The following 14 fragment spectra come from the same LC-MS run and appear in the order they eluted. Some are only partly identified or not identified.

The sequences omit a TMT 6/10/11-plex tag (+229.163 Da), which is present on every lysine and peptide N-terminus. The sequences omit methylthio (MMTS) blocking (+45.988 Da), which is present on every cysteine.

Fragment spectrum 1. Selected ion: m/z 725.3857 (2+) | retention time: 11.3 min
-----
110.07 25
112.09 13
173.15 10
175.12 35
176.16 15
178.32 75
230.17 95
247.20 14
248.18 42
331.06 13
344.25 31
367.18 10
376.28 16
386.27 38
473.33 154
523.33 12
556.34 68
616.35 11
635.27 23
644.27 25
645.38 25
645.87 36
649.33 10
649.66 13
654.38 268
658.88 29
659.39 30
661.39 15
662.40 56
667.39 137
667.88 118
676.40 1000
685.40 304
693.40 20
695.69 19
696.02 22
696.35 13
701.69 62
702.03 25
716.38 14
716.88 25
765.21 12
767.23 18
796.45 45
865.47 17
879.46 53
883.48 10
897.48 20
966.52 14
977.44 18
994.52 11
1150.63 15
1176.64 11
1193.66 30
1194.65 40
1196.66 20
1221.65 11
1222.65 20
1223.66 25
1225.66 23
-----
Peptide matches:
1. RT[Phospho]SHGEPK	55%
2. RTS[Phospho]HGEPK	40%
Positional isomers that this scan does not fully resolve.
Taxon: Mus musculus
Identified fragments for the first candidate: prec-H3PO4++ 676.40 | y_2+ 473.33 | intact tag 230.17 | b_3-H3PO4+ 556.34 | b_6-H3PO4+ 879.46 | y_5+ 796.45 | b_1+ 386.27 | y_4+ 659.39 | immonium H 110.07 | prec-NH3++ 716.88 | b_4-H3PO4+ 693.40 | b_6+ 977.44 | y_6-H2O+ 865.47 | y_1+ 376.28 | y_7-H3PO4+ 966.52 | prec-H2O++ 716.38 | immonium R-NH3 112.09 | y_6+ 883.48

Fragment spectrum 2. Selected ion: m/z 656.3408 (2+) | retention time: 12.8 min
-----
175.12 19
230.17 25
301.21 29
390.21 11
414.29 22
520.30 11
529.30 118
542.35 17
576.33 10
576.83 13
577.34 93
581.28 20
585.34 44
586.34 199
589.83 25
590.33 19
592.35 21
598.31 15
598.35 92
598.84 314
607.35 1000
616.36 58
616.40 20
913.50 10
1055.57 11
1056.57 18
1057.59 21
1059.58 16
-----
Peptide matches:
1. ALQGS[Phospho]RNTR	95%
Bonds covered: 5 of 8; Taxon: Mus musculus
Identified fragments: prec-H3PO4++ 607.35 | b_1+ 301.21 | intact tag 230.17 | b_2+ 414.29 | y_1+ 175.12 | b_3+ 542.35 | b_8-H3PO4++ 520.30 | y_3+ 390.21 | y_8-H3PO4+ 913.50

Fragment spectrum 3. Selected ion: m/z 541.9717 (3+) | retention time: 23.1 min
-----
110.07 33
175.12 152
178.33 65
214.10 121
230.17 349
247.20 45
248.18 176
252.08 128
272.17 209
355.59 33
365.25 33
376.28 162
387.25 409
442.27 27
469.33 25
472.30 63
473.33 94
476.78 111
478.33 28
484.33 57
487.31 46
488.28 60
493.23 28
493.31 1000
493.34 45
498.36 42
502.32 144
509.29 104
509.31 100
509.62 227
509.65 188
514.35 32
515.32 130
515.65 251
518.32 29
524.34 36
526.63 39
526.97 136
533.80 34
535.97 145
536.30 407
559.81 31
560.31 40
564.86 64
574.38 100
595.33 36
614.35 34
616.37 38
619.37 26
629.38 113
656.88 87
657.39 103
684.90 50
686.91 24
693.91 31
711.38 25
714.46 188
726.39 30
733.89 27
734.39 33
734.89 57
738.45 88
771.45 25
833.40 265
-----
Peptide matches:
1. AQGQIRS[Phospho]PTK	90%
Bonds covered: 4 of 9; Taxon: Mus musculus
Identified fragments: prec-NH3+++ 536.30 | intact tag 230.17 | y_1+ 376.28 | prec-H2O+++ 535.97 | b_7-H3PO4++ 476.78 | prec-H3PO4+++ 509.31 | y_3+ 574.38 | b_4+ 614.35 | b_6++ 442.27

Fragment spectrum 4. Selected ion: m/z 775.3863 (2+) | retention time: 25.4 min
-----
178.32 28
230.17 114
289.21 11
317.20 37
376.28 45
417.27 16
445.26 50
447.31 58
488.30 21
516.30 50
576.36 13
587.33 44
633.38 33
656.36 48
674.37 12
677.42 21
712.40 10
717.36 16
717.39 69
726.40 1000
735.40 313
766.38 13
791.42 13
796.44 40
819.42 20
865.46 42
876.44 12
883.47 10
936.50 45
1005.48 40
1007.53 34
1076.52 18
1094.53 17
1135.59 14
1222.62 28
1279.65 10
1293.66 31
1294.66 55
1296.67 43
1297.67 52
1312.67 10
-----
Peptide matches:
1. SQAAS[Phospho]YGEAK	99%
Bonds covered: 9 of 9; Taxon: Mus musculus
Identified fragments: prec-H3PO4++ 726.40 | intact tag 230.17 | y_2+ 447.31 | b_2+ 445.26 | b_3+ 516.30 | b_5-H3PO4+ 656.36 | y_1+ 376.28 | y_7-H3PO4+ 936.50 | b_4+ 587.33 | y_6-H3PO4+ 865.46 | b_8-H3PO4+ 1005.48 | y_5+ 796.44 | b_1+ 317.20 | y_8-H3PO4+ 1007.53 | y_4+ 633.38 | a_3+ 488.30 | b_6-H3PO4+ 819.42 | b_9-H3PO4+ 1076.52 | a_2+ 417.27 | y_9-H3PO4+ 1135.59 | prec-H2O++ 766.38 | y_3+ 576.36 | b_7-H3PO4+ 876.44 | a_1+ 289.21

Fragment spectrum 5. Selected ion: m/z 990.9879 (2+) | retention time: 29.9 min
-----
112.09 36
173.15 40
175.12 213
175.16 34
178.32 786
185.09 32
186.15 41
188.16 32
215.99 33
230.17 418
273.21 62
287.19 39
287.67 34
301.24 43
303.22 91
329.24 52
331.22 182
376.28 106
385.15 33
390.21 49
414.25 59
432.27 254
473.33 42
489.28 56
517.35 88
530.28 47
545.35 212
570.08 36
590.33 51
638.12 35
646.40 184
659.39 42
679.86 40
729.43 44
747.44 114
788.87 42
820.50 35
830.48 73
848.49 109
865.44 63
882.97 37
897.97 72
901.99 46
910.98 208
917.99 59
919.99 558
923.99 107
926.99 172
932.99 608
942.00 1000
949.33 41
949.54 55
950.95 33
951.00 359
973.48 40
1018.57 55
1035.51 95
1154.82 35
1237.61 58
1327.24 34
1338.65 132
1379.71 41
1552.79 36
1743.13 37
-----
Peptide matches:
1. TTITTTTS[Phospho]SSTTVGSAR	90%
Bonds covered: 12 of 16; Taxon: Mus musculus
Identified fragments: prec-H3PO4++ 942.00 | intact tag 230.17 | b_2+ 432.27 | y_1+ 175.12 | b_3+ 545.35 | b_4+ 646.40 | b_1+ 331.22 | y_14-H3PO4+ 1338.65 | b_5+ 747.44 | b_6+ 848.49 | y_11-H3PO4+ 1035.51 | a_1+ 303.22 | a_3+ 517.35 | b_6-H2O+ 830.48 | y_9+ 865.44 | b_2-H2O+ 414.25 | y_13-H3PO4+ 1237.61 | y_5+ 489.28 | b_8-H3PO4+ 1018.57 | b_7+ 949.54 | y_6+ 590.33 | y_4+ 390.21 | b_5-H2O+ 729.43 | immonium R-NH3 112.09 | y_16-H3PO4+ 1552.79 | a_6+ 820.50

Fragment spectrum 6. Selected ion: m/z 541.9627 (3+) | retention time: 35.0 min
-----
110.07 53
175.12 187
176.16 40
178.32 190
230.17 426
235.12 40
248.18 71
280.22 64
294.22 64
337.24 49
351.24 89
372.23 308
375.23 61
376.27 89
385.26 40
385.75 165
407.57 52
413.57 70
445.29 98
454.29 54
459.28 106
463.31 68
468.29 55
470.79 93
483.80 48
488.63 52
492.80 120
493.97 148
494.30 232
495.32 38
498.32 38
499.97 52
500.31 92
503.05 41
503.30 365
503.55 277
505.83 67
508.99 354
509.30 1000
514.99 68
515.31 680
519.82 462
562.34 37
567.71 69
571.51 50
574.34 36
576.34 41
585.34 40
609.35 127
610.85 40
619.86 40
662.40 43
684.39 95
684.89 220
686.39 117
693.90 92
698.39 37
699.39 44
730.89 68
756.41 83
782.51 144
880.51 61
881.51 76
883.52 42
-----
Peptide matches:
1. KNS[Phospho]FPHSLR	99%
Bonds covered: 6 of 8
Identified fragments: prec-H3PO4+++ 509.30 | intact tag 230.17 | y_1+ 175.12 | b_3-H3PO4++ 385.75 | y_5+ 609.35 | b_4-H3PO4++ 459.28 | b_2++ 351.24 | y_6+ 756.41 | b_1++ 294.22 | y_3+ 375.23 | immonium H 110.07 | b_6-H3PO4++ 576.34 | b_7-H3PO4++ 619.86

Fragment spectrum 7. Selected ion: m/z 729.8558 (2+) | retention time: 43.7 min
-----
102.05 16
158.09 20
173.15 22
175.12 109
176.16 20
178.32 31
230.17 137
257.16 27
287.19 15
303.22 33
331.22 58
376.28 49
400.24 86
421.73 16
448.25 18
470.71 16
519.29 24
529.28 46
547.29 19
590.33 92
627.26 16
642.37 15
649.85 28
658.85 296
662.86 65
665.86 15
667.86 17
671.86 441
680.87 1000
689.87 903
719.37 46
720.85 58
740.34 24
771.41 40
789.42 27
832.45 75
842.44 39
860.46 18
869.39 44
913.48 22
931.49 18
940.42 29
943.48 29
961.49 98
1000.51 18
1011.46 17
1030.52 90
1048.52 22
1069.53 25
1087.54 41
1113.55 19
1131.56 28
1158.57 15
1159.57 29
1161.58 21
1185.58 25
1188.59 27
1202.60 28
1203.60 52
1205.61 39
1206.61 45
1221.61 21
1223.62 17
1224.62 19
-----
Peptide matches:
1. TS[Phospho]ELEAASSVR	95%
Bonds covered: 8 of 10; Taxon: Mus musculus
Identified fragments: prec-H3PO4++ 680.87 | intact tag 230.17 | y_1+ 175.12 | y_9+ 961.49 | y_6+ 590.33 | y_10-H3PO4+ 1030.52 | b_2-H3PO4+ 400.24 | y_8+ 832.45 | prec-H2O++ 720.85 | b_1+ 331.22 | b_3-H3PO4+ 529.28 | y_7+ 719.37 | b_5+ 869.39 | b_9-H3PO4+ 1087.54 | b_5-H3PO4+ 771.41 | b_6-H3PO4+ 842.44 | a_1+ 303.22 | b_6+ 940.42 | y_9-H2O+ 943.48 | y_2-NH3+ 257.16 | y_5+ 519.29 | b_4+ 740.34 | b_7-H3PO4+ 913.48 | y_1-NH3+ 158.09 | y_4+ 448.25 | b_8-H3PO4+ 1000.51 | b_7+ 1011.46 | immonium E 102.05 | b_3+ 627.26 | b_4-H3PO4+ 642.37

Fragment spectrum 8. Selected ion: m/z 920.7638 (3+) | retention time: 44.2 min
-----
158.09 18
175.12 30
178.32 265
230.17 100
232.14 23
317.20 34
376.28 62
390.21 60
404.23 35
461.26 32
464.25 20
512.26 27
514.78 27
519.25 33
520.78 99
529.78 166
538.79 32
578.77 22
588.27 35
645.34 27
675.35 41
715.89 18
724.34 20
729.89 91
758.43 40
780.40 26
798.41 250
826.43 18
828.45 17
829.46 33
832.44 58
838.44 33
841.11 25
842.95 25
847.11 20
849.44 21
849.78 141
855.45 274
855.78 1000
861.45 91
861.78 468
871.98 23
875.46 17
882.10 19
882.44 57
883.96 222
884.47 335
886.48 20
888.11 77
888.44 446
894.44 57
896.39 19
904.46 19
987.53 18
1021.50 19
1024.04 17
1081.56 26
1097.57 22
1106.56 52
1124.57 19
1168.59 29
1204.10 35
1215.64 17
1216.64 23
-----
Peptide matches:
1. SSGPSLAGTVESRPQT[Phospho]PLS[Phospho]EASGR	60%
2. SSGPSLAGTVES[Phospho]RPQTPLS[Phospho]EASGR	35%
Positional isomers that this scan does not fully resolve.
Taxon: Mus musculus
Identified fragments for the first candidate: b_16-H3PO4++ isotope 884.47 | y_8-H3PO4+ 798.41 | b_16-H3PO4++ 883.96 | intact tag 230.17 | b_13++ 729.89 | prec-H3PO4+++ 888.11 | y_4+ 390.21 | b_6+ 758.43 | y_6-H3PO4+ 588.27 | b_2+ 404.23 | b_1+ 317.20 | y_5+ 519.25 | b_7+ 829.46 | b_3+ 461.26 | y_1+ 175.12 | b_5+ 645.34 | b_11+ isotope 1216.64 | y_2+ 232.14 | y_13-H3PO4++ 724.34 | b_8+ 886.48 | y_8+ 896.39 | b_9+ 987.53 | y_1-NH3+ 158.09 | b_11+ 1215.64

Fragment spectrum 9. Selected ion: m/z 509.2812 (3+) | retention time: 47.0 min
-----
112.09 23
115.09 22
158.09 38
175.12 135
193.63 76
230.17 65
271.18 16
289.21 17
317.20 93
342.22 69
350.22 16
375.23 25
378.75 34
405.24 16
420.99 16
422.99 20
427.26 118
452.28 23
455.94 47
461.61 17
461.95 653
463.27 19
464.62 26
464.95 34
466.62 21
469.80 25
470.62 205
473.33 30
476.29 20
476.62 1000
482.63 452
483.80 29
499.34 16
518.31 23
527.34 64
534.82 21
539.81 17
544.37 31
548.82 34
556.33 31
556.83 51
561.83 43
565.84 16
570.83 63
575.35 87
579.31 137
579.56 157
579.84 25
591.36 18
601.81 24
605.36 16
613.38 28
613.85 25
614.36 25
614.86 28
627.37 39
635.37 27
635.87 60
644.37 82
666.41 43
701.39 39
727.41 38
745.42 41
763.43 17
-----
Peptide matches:
1. SPLRTS[Phospho]LSSLR	95%
Bonds covered: 6 of 10; Taxon: Mus musculus
Identified fragments: prec-H3PO4+++ 476.62 | y_1+ 175.12 | b_6-H3PO4++ 427.26 | b_1+ 317.20 | y_5+ 575.35 | y_6-H3PO4+ 644.37 | b_4++ 342.22 | intact tag 230.17 | b_3+ 527.34 | b_9-H3PO4++ 570.83 | b_4-NH3+ 666.41 | y_7-H3PO4+ 745.42 | b_10-H3PO4++ 627.37 | y_1-NH3+ 158.09 | y_10-H3PO4++ 556.33 | b_7-H3PO4++ 483.80 | y_3+ 375.23 | immonium R-NH3 112.09 | a_1+ 289.21 | a_3+ 499.34 | y_2-NH3+ 271.18

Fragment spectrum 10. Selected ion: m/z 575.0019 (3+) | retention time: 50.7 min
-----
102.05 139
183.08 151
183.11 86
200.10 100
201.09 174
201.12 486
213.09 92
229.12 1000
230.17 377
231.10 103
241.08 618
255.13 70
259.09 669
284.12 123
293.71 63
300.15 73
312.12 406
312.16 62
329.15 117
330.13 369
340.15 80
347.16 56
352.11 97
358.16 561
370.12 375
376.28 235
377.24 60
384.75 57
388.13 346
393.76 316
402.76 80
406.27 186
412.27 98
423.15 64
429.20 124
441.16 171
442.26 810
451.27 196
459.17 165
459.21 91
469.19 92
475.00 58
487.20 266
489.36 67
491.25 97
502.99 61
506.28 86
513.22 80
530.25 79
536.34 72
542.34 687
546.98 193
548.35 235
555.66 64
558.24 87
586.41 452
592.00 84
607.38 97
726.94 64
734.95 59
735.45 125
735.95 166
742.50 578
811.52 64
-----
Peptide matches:
1. VT[Phospho]LSRDGVPLK	95%
2. VTLS[Phospho]RDGVPLK	5%
Positional isomers that this scan does not fully resolve.
Bonds covered: 5 of 10; Taxon: Mus musculus
Identified fragments for the first candidate: b_6-H3PO4++ 442.26 | prec-H3PO4+++ 542.34 | y_5+ 742.50 | y_3+ 586.41 | intact tag 230.17 | y_1+ 376.28 | b_2-H3PO4+ 412.27 | y_9++ 607.38 | b_6++ 491.25 | y_2+ 489.36 | y_3++ 293.71 | b_5-H3PO4++ 384.75

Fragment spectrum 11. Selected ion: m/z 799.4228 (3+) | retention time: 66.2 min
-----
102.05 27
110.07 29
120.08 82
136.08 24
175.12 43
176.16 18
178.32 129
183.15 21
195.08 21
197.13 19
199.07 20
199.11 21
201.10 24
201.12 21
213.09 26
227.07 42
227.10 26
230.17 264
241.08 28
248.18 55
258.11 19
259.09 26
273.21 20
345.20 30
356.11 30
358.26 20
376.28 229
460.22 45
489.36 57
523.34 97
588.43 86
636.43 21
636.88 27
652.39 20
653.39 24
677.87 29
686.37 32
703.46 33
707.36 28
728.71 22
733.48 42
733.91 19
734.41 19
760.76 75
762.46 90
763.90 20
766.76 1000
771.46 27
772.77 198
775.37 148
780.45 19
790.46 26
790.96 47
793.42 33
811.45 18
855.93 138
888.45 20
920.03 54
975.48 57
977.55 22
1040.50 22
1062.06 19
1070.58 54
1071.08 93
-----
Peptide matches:
1. DDSLDLSPQGRLS[Phospho]DVLK	98%
Bonds covered: 11 of 16; Taxon: Mus musculus
Identified fragments: prec-H3PO4+++ 766.76 | intact tag 230.17 | y_1+ 376.28 | b_5+ 775.37 | b_14-H3PO4++ 855.93 | y_12-H3PO4++ 762.46 | y_3+ 588.43 | b_7+ 975.48 | y_2+ 489.36 | y_15-H3PO4++ 920.03 | b_2+ 460.22 | prec-H2O+++ 793.42 | y_4+ 703.46 | b_1+ 345.20 | b_11++ 707.36 | y_16-H3PO4++ 977.55 | internal SL 201.12 | y_1-H2O+ 358.26 | b_6+ 888.45 | b_12++ 763.90 | y_12++ 811.45

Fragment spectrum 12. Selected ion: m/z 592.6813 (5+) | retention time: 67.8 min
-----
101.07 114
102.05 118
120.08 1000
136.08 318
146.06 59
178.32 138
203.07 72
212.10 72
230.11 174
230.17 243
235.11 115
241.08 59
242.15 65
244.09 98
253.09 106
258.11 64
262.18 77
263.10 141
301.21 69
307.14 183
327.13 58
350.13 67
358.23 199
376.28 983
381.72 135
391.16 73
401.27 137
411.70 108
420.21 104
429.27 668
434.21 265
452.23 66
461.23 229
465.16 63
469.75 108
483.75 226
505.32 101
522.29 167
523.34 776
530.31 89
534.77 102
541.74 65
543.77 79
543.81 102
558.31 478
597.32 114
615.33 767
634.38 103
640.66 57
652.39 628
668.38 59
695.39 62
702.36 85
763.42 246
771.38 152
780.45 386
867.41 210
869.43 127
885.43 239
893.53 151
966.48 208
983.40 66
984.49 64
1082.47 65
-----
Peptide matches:
1. AGAEGSS[Phospho]NVFSMFDQTQIQEFK	85%
2. AGAEGS[Phospho]SNVFSMFDQTQIQEFK	5%
Positional isomers that this scan does not fully resolve.
Bonds covered: 13 of 21; Taxon: Mus musculus
Identified fragments for the first candidate: immonium F 120.08 | y_1+ 376.28 | y_2+ 523.34 | b_5+ 615.33 | b_3+ 429.27 | y_3+ 652.39 | b_4+ 558.31 | y_4+ 780.45 | y_4-NH3+ 763.42 | intact tag 230.17 | b_8-H3PO4+ 885.43 | b_2+ 358.23 | internal QT 230.11 | b_7-H3PO4+ 771.38 | y_5+ 893.53 | internal FD 263.10 | a_3+ 401.27 | y_4-H2O++ 381.72 | immonium E 102.05 | internal FS 235.11 | immonium Q 101.07 | b_5-H2O+ 597.32 | y_3-H2O+ 634.38 | internal DQ 244.09 | a_4+ 530.31 | b_6+ 702.36 | y_2++ 262.18 | internal FDQ 391.16 | internal QT-H2O 212.10 | b_1+ 301.21 | b_8+ 983.40 | internal QI 242.15 | b_9+ 1082.47 | internal QE 258.11 | b_9-H3PO4+ 984.49

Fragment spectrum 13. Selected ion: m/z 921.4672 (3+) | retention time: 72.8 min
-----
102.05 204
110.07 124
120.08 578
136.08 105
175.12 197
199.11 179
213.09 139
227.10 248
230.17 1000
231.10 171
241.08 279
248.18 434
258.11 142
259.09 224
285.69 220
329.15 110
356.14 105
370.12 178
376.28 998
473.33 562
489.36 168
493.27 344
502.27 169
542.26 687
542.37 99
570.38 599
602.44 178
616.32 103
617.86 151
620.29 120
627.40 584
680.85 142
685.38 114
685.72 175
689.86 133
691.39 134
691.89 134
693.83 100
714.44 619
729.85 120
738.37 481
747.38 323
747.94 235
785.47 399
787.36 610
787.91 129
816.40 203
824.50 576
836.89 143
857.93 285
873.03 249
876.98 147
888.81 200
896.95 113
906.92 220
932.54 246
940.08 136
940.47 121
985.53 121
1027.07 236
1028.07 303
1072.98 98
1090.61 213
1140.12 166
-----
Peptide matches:
1. S[Phospho]SRSQLDLFDDVGTFASGPPK	35%
2. SS[Phospho]RSQLDLFDDVGTFASGPPK	30%
3. SSRS[Phospho]QLDLFDDVGTFASGPPK	30%
Positional isomers that this scan does not fully resolve.
Taxon: Mus musculus
Identified fragments for the first candidate: intact tag 230.17 | y_1+ 376.28 | b_7++ 542.26 | y_5+ 714.44 | b_11++ 787.36 | y_3+ 570.38 | y_4+ 627.40 | immonium F 120.08 | y_2+ 473.33 | b_11-H3PO4++ 738.37 | y_6+ 785.47 | b_7-H3PO4++ 493.27 | y_7+ 932.54 | y_3++ 285.69 | b_14-H2O++ 906.92 | y_9+ 1090.61 | prec-H3PO4+++ 888.81 | b_12++ 836.89 | b_10-H3PO4++ 680.85 | b_12-H3PO4++ 787.91 | b_7-H3PO4+ 985.53 | b_15-H3PO4++ 940.47 | b_10++ 729.85

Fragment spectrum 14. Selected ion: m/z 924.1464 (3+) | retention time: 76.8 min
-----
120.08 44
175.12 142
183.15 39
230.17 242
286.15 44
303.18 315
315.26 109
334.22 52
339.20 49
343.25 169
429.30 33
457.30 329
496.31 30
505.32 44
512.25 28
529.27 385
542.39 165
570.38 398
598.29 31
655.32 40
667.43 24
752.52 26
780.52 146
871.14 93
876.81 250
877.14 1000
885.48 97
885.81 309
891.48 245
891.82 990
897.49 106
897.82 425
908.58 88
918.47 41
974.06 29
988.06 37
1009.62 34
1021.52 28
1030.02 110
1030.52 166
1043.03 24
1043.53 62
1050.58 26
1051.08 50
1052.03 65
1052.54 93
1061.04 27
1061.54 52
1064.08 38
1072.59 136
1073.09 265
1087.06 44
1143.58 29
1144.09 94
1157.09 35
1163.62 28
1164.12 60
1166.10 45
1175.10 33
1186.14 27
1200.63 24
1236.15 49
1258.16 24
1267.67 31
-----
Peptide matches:
1. INLPIQTFSALNFRETS[Phospho]PEQR	95%
Bonds covered: 10 of 20; Taxon: Mus musculus
Identified fragments: b_3+ 570.38 | y_4+ 529.27 | b_2+ 457.30 | y_2+ 303.18 | b_17-H3PO4++ isotope 1073.09 | prec-H3PO4+++ 891.48 | intact tag 230.17 | b_1+ 343.25 | a_3+ 542.39 | b_5+ 780.52 | y_1+ 175.12 | b_17-H3PO4++ 1072.59 | a_1+ 315.26 | y_18-H3PO4++ isotope 1052.54 | b_6+ 908.58 | y_18-H3PO4++ 1052.03 | internal PIQ 339.20 | y_2-NH3+ 286.15 | immonium F 120.08 | prec-NH3+++ 918.47 | b_7+ 1009.62 | a_2+ 429.30 | y_5-H3PO4+ 598.29 | y_4-NH3+ 512.25 | a_5+ 752.52 | b_4+ 667.43

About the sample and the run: The sample is from Mus musculus. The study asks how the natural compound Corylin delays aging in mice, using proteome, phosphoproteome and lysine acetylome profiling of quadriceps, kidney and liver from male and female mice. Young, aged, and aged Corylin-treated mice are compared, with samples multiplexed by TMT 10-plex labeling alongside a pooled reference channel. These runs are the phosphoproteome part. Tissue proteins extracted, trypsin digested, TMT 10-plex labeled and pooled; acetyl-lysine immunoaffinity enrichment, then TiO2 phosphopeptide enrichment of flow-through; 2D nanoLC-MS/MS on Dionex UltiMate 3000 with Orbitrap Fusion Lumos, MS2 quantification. The protease used was trypsin. The spectra were recorded on Orbitrap Fusion Lumos.